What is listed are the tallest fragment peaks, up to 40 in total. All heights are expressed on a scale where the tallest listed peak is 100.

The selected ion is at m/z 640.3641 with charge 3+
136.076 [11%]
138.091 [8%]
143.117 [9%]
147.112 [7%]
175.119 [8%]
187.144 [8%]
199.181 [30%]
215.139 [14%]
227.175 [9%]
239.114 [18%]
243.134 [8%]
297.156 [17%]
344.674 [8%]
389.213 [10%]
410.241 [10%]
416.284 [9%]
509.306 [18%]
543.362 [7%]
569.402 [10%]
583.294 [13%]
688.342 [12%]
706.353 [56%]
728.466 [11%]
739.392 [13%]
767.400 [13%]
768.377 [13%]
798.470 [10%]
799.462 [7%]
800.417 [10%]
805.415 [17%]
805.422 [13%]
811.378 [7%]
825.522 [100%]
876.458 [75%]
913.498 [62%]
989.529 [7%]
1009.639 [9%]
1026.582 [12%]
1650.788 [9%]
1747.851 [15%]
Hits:
1. [Carbamidomethyl]-HILMDSGVALPAQIVLGK (prob. 20%)
2. HILM[Carbamidomethyl]DSGVALPAQIVLGK (prob. 5%)
3. HILMD[Carbamidomethyl]SGVALPAQIVLGK (prob. 5%)
Positional isomers that this scan does not fully resolve.
Assignments, taking the likeliest candidate:
y1 147.11
int PAQ 297.16
int LPAQ 410.24
y4 416.28
int PAQIV 509.31
y7 728.47
b7 811.38
y8 825.52
y10 1009.64

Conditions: The sample was sourced from Flavobacterium johnsoniae. The sample: strain: CJ1827 (streptomycin-resistant derivative of ATCC 17061); material: cell lysate; medium: Casitone Yeast Extract (CYE); extract: anti-GFP co-immunoprecipitation after DSSO cross-linking. Proteins were subjected to digestion with trypsin. Measurements were performed with Q Exactive Plus as the instrument. Multiply charged fragments may be listed at their singly charged m/z, since the data were charge-deconvoluted.